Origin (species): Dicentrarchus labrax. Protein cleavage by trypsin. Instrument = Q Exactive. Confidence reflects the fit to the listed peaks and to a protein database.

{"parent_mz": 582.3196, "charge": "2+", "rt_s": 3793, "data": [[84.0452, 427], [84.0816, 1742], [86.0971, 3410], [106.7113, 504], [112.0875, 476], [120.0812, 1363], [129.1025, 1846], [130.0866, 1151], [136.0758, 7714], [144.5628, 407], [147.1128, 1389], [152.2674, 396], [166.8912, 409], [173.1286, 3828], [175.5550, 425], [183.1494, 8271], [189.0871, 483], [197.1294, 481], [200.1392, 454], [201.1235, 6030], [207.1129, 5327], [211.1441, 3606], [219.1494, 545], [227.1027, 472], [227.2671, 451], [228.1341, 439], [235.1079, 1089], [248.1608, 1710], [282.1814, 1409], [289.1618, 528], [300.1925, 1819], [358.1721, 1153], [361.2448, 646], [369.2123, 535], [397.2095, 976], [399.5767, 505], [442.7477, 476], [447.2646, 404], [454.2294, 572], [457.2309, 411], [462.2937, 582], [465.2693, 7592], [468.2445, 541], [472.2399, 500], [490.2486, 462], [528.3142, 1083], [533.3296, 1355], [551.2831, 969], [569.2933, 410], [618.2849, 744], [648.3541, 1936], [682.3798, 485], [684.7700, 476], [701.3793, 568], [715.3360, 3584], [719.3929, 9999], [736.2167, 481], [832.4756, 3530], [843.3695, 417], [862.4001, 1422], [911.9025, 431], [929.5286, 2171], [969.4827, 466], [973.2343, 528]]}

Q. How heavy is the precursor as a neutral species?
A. The neutral mass is 1162.625 Da, from (m/z − 1.00728) × 2.

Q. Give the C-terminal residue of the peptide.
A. Residue: lysine (K).

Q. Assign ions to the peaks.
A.
147.11,y1
248.16,y2
361.24,y3
462.29,y4
533.33,y5
648.35,y6
719.39,y7
832.48,y8
929.53,y9
465.27,y9++
235.11,b2
129.10,y1-H2O
130.09,y1-NH3
701.38,y7-H2O
207.11,a2
183.15,int. PL-CO
211.14,int. PL
282.18,int. PLA
397.21,int. PLAD
468.24,int. PLADA
569.29,int. PLADAT
84.08,imm(K-NH3)
86.10,imm(L/I)
136.08,imm(Y)

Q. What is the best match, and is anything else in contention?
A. AYPLADATLTK
P(correct): 0.99
Other possibilities: none found

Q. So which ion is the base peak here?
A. m/z 719.3929 represents y7, namely the last 7 residues (ADATLTK), charge 1+.